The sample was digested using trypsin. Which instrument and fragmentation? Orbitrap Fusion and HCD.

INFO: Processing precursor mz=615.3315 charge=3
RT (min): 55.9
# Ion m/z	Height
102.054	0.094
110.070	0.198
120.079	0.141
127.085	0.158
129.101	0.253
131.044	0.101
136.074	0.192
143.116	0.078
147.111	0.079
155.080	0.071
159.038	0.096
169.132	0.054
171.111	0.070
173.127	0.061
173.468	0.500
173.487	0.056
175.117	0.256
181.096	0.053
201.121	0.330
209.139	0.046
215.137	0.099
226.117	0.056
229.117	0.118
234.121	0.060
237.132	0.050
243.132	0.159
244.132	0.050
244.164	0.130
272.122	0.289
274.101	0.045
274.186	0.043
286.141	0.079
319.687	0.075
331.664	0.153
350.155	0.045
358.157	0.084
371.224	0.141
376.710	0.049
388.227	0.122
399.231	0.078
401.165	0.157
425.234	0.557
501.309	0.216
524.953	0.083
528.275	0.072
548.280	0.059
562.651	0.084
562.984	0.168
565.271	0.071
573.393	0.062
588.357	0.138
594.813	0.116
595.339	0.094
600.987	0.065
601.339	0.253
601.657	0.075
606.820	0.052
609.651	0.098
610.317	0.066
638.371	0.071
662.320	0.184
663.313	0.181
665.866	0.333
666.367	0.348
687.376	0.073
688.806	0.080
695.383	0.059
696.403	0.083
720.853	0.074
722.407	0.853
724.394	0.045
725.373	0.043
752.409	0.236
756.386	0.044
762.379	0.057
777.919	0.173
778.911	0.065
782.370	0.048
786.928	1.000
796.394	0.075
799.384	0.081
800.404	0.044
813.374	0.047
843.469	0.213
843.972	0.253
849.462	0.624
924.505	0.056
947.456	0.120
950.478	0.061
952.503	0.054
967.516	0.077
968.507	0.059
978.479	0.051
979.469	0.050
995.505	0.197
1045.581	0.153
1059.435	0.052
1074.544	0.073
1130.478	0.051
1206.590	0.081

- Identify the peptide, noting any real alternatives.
  [Carbamyl]-DLEIERPVPGGHINVR
Estimated confidence: 90%

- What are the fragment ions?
  102.05 -> E immonium, 110.07 -> H immonium, 127.09 -> internal PG-CO, 131.04 -> a1, 155.08 -> internal PG, 159.04 -> b1, 175.12 -> y1, 215.14 -> internal LE-CO, 243.13 -> internal LE, 272.12 -> b2, 274.19 -> y2, 319.69 -> y5²⁺, 376.71 -> y7²⁺, 388.23 -> y3, 399.23 -> internal IER, 401.17 -> b3, 425.23 -> y8²⁺, 501.31 -> y4, 524.95 -> y14³⁺, 528.28 -> internal EIER, 562.65 -> y15³⁺, 562.98 -> y15³⁺+i, 601.34 -> y11²⁺, 609.65 -> precursor-NH3³⁺, 638.37 -> y5, 665.87 -> y12²⁺, 666.37 -> y12²⁺+i, 695.38 -> y6, 722.41 -> y13²⁺, 752.41 -> y7, 777.92 -> y14-H2O²⁺, 782.37 -> b6-NH3, 786.93 -> y14²⁺, 799.38 -> b6, 843.47 -> y15²⁺, 843.97 -> y15²⁺+i, 849.46 -> y8, 967.52 -> a8, 978.48 -> b8-NH3, 995.51 -> b8, 1045.58 -> y10, 1074.54 -> b9-H2O, 1206.59 -> b11